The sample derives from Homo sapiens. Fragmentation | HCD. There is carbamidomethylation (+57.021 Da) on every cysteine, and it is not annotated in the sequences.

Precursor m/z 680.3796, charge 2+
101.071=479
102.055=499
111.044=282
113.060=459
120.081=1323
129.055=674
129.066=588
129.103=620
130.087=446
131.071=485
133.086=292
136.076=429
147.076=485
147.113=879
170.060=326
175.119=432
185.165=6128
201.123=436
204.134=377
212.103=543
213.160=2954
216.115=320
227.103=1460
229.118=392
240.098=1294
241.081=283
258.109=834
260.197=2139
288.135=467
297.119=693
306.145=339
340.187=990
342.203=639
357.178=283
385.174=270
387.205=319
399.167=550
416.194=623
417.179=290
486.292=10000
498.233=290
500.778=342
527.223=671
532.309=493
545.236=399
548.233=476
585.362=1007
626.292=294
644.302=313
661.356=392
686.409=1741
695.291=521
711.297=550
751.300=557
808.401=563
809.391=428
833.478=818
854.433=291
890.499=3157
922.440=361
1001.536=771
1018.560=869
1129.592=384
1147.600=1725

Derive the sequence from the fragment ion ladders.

Neutral precursor mass: 1358.745 Da, from m/z 680.3796 at charge 2+.

y series (read from the C-terminus; start 19.018, water plus a proton):
y1 147.113: +128.095 = K
y2 260.197: +113.084 = L/I
y4 486.292: +226.095 = tentatively E + P, order unknown
y5 585.362: +99.070 = V
y6 686.409: +101.047 = T
y7 833.478: +147.069 = F
y8 890.499: +57.021 = G
y9 1018.560: +128.061 = Q
y10 1147.600: +129.040 = E
Delta mass, final y ion to intact peptide (MH+): 212.15 = tentatively L/I + V, order unknown

Beginning at a proton (1.007), read the b ions from the N-terminus:
b2 213.160: +212.153 = tentatively L/I + V, order unknown
b3 342.203: +129.043 = E

So far the sequence reads <212.153>EQGFTV<226.095>LK, with masses in place of the unread parts. Read L as L or I.

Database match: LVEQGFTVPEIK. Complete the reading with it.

212.153 Da is LV, whose residues add up to 212.152.
226.095 Da is PE, whose residues add up to 226.095.
Peptide mass: 1358.745 Da (calculated).

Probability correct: 99%
Marked peaks: 147.113 -> y1, 260.197 -> y2, 486.292 -> y4, 585.362 -> y5, 686.409 -> y6, 833.478 -> y7, 890.499 -> y8, 1018.560 -> y9, 1147.600 -> y10, 213.160 -> b2, 342.203 -> b3, 129.103 -> y1-H2O, 130.087 -> y1-NH3, 1001.536 -> y9-NH3, 500.778 -> y9-H2O++, 1129.592 -> y10-H2O, 185.165 -> a2, 201.123 -> internal TV, 227.103 -> internal PE, 229.118 -> internal VE, 240.098 -> internal EQ-H2O, 258.109 -> internal EQ, 288.135 -> internal GFT-H2O, 306.145 -> internal GFT, 340.187 -> internal PEI, 357.178 -> internal VEQ, 101.071 -> immonium Q, 102.055 -> immonium E, 120.081 -> immonium F